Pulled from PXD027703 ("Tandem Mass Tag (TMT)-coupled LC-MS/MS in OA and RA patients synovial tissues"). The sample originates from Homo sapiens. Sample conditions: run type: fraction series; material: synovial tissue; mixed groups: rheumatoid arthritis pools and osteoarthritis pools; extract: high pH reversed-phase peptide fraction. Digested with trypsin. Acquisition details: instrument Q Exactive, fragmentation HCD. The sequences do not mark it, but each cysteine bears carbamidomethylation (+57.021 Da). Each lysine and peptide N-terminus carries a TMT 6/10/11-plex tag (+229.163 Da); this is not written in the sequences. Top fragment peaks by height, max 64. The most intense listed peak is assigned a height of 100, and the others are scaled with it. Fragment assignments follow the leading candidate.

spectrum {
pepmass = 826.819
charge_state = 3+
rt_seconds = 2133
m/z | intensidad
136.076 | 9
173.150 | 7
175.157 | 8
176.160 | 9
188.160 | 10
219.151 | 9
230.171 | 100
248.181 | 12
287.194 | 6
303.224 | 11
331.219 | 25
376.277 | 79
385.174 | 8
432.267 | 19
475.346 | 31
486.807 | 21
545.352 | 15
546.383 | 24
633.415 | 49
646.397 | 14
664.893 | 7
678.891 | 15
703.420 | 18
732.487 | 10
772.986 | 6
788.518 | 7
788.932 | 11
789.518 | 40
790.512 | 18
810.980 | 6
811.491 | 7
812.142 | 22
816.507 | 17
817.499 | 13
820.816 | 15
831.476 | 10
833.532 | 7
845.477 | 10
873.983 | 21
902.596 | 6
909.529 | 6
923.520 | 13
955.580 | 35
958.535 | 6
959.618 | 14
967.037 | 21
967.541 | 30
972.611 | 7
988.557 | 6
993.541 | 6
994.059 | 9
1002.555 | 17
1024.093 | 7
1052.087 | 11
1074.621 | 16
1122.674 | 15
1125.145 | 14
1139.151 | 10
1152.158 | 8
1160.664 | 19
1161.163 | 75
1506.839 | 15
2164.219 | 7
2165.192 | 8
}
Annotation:
230.17: cleaved tag
376.28: y1
633.42: y4
955.58: b7-17
475.35: y2
967.54: b17^2 M+1
331.22: b1
546.38: y3
873.98: b15^2
967.04: b17^2
486.81: b7^2
432.27: b2
703.42: b5
1002.56: b18^2
816.51: b6
1074.62: y19^2
820.82: prec-18^3
545.35: b3
1506.84: y13
678.89: b11^2
1122.67: y9
959.62: y8
646.40: b4
923.52: b16^2
303.22: a1
788.93: b13^2
1052.09: b19^2
845.48: b14^2
732.49: y5
136.08: imm(Y)
385.17: internal PGTE
1024.09: y18^2
972.61: b7
902.60: y7
993.54: b18-18^2
Ranked matches:
* TTLTGLRPGTEYGIGVSAVK: 0.99
Modified residues: only the fixed ones | Molecular formula: C105[13C]8H190N26[15N]2O33 | Matched intensity: 66% | Cleavages seen: 16 of 19 | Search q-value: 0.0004 | Source protein: Tenascin (TNC, P24821) | Protein positions: 950-969 | Protein's organism: Homo sapiens | Observed mass: 2477.435 Da